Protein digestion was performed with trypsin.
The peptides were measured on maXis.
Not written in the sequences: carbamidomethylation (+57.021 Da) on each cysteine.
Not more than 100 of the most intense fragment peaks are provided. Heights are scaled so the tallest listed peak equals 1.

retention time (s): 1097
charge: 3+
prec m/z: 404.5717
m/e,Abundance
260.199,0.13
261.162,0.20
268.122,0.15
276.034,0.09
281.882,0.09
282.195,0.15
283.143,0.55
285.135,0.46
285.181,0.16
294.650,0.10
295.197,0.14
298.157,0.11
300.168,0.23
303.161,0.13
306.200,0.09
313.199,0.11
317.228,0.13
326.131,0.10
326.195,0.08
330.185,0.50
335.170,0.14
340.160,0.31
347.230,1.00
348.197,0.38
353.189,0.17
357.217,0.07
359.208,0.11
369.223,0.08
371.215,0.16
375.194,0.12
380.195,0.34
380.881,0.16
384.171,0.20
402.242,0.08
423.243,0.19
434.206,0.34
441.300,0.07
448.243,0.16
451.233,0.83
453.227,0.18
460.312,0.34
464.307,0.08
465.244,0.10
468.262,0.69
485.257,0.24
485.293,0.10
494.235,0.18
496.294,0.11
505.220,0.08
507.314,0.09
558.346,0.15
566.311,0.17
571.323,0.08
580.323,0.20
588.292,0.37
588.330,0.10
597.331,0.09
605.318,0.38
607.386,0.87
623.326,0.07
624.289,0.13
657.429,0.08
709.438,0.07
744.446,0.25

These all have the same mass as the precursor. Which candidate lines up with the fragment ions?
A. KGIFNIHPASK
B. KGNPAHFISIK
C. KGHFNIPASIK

KGNPAHFISIK, choice B.

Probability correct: 99%
Identified fragments:
260.199: y2
261.162: internal-FI
283.143: b3-NH3
285.135: internal-HF
294.650: b6-NH3++
300.168: b3
303.161: b6++
330.185: internal-FIS-H2O
347.230: y3
348.197: internal-FIS
380.195: b4-NH3
451.233: b5-NH3
453.227: internal-PAHF
460.312: y4
468.262: b5
566.311: internal-PAHFI
588.292: b6-NH3
605.318: b6
607.386: y5
744.446: y6